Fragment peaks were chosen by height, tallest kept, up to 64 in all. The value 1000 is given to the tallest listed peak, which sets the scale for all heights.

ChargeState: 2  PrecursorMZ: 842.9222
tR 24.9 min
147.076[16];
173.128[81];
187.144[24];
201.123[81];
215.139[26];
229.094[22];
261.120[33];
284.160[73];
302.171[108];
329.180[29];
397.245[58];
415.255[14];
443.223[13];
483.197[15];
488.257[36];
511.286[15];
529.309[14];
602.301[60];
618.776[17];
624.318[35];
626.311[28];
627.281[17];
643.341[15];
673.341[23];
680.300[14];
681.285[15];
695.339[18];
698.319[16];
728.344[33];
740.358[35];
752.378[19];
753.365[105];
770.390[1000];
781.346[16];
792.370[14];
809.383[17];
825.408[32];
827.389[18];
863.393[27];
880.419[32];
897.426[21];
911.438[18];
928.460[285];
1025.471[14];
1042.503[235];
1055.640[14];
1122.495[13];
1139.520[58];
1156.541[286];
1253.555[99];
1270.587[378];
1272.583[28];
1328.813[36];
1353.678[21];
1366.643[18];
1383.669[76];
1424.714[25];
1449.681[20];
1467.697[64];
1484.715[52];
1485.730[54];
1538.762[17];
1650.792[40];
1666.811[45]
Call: TVTLNNNSAPANRANQ (0.99)
PTMs: none; Calculated mass: 1683.8289 Da; Error: +0.6 ppm; Matched intensity: 88%; Protein's organism: Homo sapiens; Residues the ladder does not order: T1-V2, S8-A9
Annotated peaks:
770.390,y7
1270.587,y12
1156.541,y11
928.460,y9
1042.503,y10
302.171,b3
753.365,y7-NH3
1253.555,y12-NH3
201.123,b2
173.128,a2
1383.669,y13
284.160,b3-H2O
1467.697,y14-NH3
602.301,y5
1139.520,y11-NH3
397.245,b4-H2O
1485.730,y14 M+1
1484.715,y14
488.257,y4
624.318,internal PANRAN
740.358,b7-NH3
261.120,y2
329.180,internal TLN
626.311,b6-NH3
215.139,internal TL
1424.714,b14
187.144,internal TL-CO
673.341,y6
229.094,internal NN
1353.678,b13
911.438,y9-NH3
1366.643,y13-NH3
827.389,b8-NH3
627.281,y12-NH3++
1538.762,b15
147.076,y1
643.341,b6
511.286,b5-H2O
1025.471,y10-NH3
415.255,b4
443.223,internal TLNN

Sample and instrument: Species sampled: Homo sapiens. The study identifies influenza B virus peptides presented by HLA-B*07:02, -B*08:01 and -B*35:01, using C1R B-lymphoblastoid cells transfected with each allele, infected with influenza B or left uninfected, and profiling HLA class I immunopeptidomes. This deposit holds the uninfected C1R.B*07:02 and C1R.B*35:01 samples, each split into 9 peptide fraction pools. Digestion protocol: none (no protease). The mass spectrometer used for acquisition was Q Exactive.